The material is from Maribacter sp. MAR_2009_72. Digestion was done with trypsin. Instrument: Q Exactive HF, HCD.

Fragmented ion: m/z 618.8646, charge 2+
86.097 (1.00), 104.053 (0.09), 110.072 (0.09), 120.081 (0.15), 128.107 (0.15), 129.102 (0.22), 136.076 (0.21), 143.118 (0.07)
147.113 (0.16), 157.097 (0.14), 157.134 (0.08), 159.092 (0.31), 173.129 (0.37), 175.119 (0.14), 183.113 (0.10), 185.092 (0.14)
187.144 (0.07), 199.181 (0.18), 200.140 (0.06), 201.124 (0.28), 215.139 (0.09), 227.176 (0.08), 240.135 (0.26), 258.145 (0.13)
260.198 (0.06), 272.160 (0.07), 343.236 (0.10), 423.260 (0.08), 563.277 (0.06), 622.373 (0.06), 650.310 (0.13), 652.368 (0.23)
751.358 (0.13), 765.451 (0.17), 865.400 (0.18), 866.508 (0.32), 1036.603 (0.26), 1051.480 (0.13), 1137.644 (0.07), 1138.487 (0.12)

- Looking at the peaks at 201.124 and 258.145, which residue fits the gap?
  They sit 57.021 apart, and that matches glycine (G) (residue mass 57.021).

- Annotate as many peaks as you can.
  {"y1 +K": 147.113, "y2 +L": 260.198, "y3 +Y": 423.260, "y5 +TQ": 652.368, "y6 +I": 765.451, "y9 +GLT": 1036.603, "y10 +T": 1137.644, "b2 +VT": 201.124, "b3 +G": 258.145, "y1-H2O": 129.102, "b2-H2O": 183.113, "b3-H2O": 240.135, "a2": 173.129, "int(LT-CO)": 187.144, "int(LT)": 215.139, "int(TGL)": 272.160, "Imm-L/I": 86.097, "Imm-Y": 136.076}

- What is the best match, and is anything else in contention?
  VTGLTITQYLK
Assignment confidence: near certain
Other contenders: none close

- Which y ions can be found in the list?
  y1, y2, y3, y5, y6, y9 and y10.